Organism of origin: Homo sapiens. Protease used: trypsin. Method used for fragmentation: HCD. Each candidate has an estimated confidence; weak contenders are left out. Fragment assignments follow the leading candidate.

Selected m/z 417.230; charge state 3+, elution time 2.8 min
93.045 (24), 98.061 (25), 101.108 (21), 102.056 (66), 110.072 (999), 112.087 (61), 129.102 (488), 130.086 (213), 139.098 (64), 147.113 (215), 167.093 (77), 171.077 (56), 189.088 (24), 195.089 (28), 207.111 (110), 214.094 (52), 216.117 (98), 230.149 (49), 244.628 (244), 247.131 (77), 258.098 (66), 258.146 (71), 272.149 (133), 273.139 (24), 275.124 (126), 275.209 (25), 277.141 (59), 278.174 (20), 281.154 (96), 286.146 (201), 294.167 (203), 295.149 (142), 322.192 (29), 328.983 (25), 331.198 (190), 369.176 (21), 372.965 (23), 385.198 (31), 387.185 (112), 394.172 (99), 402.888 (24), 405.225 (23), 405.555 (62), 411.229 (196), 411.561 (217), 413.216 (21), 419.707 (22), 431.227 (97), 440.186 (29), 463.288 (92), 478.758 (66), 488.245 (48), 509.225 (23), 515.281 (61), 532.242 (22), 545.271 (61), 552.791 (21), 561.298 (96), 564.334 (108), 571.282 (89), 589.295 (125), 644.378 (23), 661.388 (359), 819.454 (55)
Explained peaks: 110.07 imm H, 129.10 y1-H2O, 661.39 y6, 244.63 b4++, 411.56 precursor-H2O+++ 13C, 147.11 y1, 130.09 y1-NH3, 294.17 b2, 286.15 b5-H2O++, 411.23 precursor-H2O+++, 331.20 y6++, 295.15 b5++, 275.12 internal HH, 589.30 b5, 387.19 internal TPTS, 207.11 b3-H2O++, 564.33 y5, 216.12 b3++, 431.23 b3, 561.30 a5, 463.29 y4, 571.28 b5-H2O, 167.09 internal HG-CO, 247.13 internal HH-CO, 478.76 y9++, 515.28 internal PTSTK, 112.09 imm R-NH3, 277.14 b2-NH3, 171.08 internal TS-H2O, 819.45 y8, 230.15 internal TK, 488.25 b4, 385.20 b7-H2O++, 322.19 y6-H2O++, 195.09 internal HG, 275.21 y2, 189.09 internal TS, 101.11 imm K, 413.22 b3-H2O
Suggested sequence: RHHGTPTSTKK, probability 99%
Modified residues: none
Formula: C52H88N20O16
Share of listed intensity explained: 83%
Backbone bonds with an ion: 8 of 10
Observed mass: 1248.668 Da
Stretches of unproven order: R1-H2, S8-T9